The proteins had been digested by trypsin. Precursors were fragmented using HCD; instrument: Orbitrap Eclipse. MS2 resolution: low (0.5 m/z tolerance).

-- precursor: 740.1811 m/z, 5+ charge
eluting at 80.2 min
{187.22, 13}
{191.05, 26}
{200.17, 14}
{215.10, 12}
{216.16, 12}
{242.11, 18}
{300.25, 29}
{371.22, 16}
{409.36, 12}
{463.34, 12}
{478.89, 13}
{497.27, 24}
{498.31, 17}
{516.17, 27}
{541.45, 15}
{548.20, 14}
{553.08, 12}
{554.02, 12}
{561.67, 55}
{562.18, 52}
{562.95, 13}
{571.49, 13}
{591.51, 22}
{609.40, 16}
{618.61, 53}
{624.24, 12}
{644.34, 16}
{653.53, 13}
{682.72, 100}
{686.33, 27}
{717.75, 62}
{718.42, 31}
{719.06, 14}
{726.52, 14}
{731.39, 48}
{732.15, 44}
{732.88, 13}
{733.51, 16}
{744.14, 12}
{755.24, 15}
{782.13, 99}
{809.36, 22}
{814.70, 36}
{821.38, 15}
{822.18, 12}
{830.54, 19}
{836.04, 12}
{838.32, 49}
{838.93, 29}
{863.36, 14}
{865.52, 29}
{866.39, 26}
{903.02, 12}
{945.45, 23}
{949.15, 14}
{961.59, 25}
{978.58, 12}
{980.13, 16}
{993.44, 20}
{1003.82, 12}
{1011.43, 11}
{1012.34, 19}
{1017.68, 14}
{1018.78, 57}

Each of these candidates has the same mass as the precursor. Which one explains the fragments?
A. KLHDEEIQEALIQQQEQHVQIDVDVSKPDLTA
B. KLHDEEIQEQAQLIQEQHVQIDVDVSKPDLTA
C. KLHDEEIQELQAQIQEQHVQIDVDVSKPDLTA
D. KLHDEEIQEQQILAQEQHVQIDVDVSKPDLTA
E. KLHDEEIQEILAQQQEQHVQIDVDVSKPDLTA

Chosen: C (KLHDEEIQELQAQIQEQHVQIDVDVSKPDLTA).

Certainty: near certain, 99%
Assigned peaks:
| m/z | ion |
|---|---|
| 191.05 | y2+ |
| 516.17 | y5+ |
| 644.34 | y6+ |
| 731.39 | y7+ |
| 830.54 | y8+ |
| 945.45 | y9+ |
| 1011.43 | y18++ |
| 242.11 | b2+ |
| 865.52 | b7+ |
| 993.44 | b8+ |
| 497.27 | b8++ |
| 561.67 | b9++ |
| 618.61 | b10++ |
| 682.72 | b11++ |
| 717.75 | b12++ |
| 782.13 | b13++ |
| 838.32 | b14++ |
| 1018.78 | b26+++ |